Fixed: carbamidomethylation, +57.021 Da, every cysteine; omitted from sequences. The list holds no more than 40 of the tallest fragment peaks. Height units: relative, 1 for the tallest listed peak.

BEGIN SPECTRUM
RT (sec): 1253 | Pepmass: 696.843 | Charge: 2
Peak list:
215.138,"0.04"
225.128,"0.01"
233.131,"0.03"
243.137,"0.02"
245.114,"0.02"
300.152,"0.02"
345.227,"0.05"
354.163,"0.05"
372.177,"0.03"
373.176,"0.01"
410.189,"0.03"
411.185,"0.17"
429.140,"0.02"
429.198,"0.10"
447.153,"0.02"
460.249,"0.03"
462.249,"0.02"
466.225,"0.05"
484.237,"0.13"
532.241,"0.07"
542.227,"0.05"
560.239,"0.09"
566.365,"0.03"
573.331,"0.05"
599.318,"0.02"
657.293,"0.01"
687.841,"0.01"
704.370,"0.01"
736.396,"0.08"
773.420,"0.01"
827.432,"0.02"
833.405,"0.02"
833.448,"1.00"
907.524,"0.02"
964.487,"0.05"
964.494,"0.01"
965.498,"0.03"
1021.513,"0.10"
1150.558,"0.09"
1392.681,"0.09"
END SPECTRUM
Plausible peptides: {"ELEGMPYLDGLR": "99%"}
PTMs: none
Explained intensity: 79%
Cleavages seen: 8 of 11
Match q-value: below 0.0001
Protein's organism: Akkermansia muciniphila
Stretches of unproven order: E1-L2, G10-R12
Peaks accounted for: y3 345.227 | y4 460.249 | y5 573.331 | y6 736.396 | y7 833.448 | y8 964.494 | y9 1021.513 | y10 1150.558 | b2 243.137 | b3 372.177 | b4 429.198 | b5 560.239 | b6 657.293 | b3-18 354.163 | b4-18 411.185 | b5-18 542.227 | a2 215.138 | a5 532.241 | p-18^2+ 687.841 | p 1392.681

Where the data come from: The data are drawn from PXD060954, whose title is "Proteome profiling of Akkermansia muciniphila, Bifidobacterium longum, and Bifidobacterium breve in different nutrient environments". The sample was obtained from Akkermansia muciniphila ATCC BAA-835. Experimental condition: strain: ATCC BAA-835; treatment: monoculture; medium: BHI base medium; material: cell pellet; time: 24 h. Protein digestion was performed with trypsin. Data were collected on timsTOF Pro.